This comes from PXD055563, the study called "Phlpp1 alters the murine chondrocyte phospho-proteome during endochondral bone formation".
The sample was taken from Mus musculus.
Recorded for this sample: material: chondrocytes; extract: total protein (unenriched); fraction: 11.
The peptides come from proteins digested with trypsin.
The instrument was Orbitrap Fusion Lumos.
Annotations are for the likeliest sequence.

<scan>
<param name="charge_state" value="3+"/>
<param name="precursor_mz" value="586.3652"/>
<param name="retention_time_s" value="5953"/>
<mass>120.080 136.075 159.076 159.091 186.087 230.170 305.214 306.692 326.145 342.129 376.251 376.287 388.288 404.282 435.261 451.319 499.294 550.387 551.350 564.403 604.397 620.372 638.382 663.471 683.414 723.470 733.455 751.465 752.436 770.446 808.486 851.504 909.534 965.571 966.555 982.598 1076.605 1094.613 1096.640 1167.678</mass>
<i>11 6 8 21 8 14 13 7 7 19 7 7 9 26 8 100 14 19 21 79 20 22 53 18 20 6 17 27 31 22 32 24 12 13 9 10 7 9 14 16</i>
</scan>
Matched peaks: 451.319 -> y1 +K[+304.2071]; 564.403 -> y2 +I; 663.471 -> y3 +V; 808.486 -> b4; 909.534 -> b5 +T; 1094.613 -> b7 +QG; 1076.605 -> b7-H2O; 120.080 -> immonium F; 305.214 -> whole tag
Match: EVFK[+304.2071]TQGVIK[+304.2071]
Probability correct: 98%
Theoretical neutral mass: 1756.0744 Da; Precursor mass error: -0.4 ppm; Share of listed intensity explained: 36%; Bond coverage: 5 of 9; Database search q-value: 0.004; Precursor neutral mass: 1756.074 Da; Residues whose order the peaks leave open: E1-K4, Q6-G7